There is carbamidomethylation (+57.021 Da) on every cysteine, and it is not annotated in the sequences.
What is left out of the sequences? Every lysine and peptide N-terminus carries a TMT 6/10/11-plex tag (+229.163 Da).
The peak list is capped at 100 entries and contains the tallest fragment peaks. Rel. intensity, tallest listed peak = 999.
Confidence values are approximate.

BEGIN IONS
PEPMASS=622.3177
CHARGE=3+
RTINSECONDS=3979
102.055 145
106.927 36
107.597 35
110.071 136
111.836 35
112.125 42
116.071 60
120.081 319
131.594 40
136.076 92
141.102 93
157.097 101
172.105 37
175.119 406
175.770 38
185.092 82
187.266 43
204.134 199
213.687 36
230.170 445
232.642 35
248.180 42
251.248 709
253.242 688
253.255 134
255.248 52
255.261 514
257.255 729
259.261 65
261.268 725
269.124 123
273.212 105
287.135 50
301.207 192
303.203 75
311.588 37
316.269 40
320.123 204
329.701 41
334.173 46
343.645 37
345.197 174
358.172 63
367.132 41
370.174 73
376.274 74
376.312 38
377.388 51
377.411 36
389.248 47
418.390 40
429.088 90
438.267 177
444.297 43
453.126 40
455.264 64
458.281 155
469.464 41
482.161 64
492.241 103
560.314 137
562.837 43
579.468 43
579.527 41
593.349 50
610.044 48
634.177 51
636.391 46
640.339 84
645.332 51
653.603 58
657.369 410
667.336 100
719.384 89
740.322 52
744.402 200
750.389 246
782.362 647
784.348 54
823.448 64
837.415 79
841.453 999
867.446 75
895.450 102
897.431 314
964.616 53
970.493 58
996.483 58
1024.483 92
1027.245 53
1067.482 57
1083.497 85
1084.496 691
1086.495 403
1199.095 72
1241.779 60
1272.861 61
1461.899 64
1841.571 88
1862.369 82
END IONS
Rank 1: AHNDDLEPSPGNTLR
ID confidence: 99%
Modified residues: only the fixed ones | Elemental formula: C75[13C]4H126N23[15N]O28 | Theoretical neutral mass: 1863.9278 Da | Error: +1.9 ppm | Share of listed intensity explained: 34% | Backbone bonds with an ion: 11 of 14 | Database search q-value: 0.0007 | From protein: DNA-directed RNA polymerase subunit (MGAL_10B044022, A0A8B6E6U3) | Location: 532-546 | Taxon: Mytilus galloprovincialis
Fragment matches: 102.055 is immonium E | 110.071 is immonium H | 175.119 is y1 | 230.170 is whole tag | 269.124 is internal PGN | 273.212 is a1 | 301.207 is b1 | 334.173 is b4++ | 370.174 is internal PGNT | 389.248 is y3 | 438.267 is b2 | 482.161 is internal HNDD | 560.314 is y5 | 640.339 is y6-NH3 | 657.369 is y6 | 667.336 is b4 | 744.402 is y7 | 782.362 is b5 | 823.448 is y8-H2O | 841.453 is y8 | 867.446 is a6 | 895.450 is b6 | 970.493 is y9 | 1024.483 is b7

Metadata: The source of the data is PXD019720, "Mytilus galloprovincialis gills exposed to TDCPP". Sample species: Mytilus galloprovincialis. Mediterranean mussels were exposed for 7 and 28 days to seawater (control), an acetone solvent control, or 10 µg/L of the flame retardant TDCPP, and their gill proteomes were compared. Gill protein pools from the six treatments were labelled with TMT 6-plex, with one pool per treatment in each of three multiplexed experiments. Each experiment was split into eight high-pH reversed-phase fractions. Recorded for this sample: run type: fraction series; material: gills; mixed conditions: control, solvent control (acetone) and TDCPP 10 µg/L at 7 and 28 days; extract: high pH reversed-phase peptide fraction; fraction: fraction 1. The digest was prepared with trypsin. Recorded on LTQ Orbitrap Elite.